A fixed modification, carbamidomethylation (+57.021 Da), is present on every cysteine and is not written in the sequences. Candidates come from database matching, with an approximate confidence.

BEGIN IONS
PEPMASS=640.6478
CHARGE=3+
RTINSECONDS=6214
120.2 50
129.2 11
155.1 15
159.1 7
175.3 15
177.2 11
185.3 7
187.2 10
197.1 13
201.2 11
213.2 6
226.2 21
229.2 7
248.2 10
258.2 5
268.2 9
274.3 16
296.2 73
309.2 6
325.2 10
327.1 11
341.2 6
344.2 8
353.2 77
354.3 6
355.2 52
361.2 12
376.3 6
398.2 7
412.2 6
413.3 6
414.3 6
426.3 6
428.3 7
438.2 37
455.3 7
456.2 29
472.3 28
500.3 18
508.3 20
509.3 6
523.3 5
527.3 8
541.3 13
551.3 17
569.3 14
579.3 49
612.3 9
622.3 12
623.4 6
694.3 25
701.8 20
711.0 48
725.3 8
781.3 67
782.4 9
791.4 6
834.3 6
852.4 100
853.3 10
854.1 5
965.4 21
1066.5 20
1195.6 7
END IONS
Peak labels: y7+ = 852.4; b4+ = 353.2; b3+ = 296.2; y6+ = 781.3; immonium F = 120.2; y4+ = 579.3; y13++ = 711.0; a5+ = 472.3; y5+ = 694.3; y8+ = 965.4; y13-H2O++ = 701.8; y9+ = 1066.5; y3+ = 508.3; b5+ = 500.3; y1+ = 175.3; a6+ = 569.3; a2+ = 197.1; y2+ = 361.2; b4++ = 177.2; a4+ = 325.2; y7+ isotope = 853.3; a3+ = 268.2; y6+ isotope = 782.4; y2-NH3+ = 344.2; b8+ = 725.3; immonium W = 159.1; y10+ = 1195.6; b4+ isotope = 354.3; y3+ isotope = 509.3; y7-H2O+ = 834.3
Peptide: (pyro)-QIAGFPGAETIASDAFWR - 99%
Calculated monoisotopic mass: 1918.9214 Da
Precursor error: +0.1 ppm
Cleavages seen: 13 of 17
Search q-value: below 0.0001
Order taken from the database: Q1-A3, P6-A8

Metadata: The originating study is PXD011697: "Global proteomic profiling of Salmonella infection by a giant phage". Source species: Salmonella phage SPN3US. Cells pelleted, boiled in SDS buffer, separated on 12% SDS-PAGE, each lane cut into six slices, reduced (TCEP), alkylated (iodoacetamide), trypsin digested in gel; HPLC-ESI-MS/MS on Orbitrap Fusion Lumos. The digest was prepared with trypsin. Acquisition instrument: Orbitrap Fusion Lumos. Fragment tolerance: 0.5 m/z.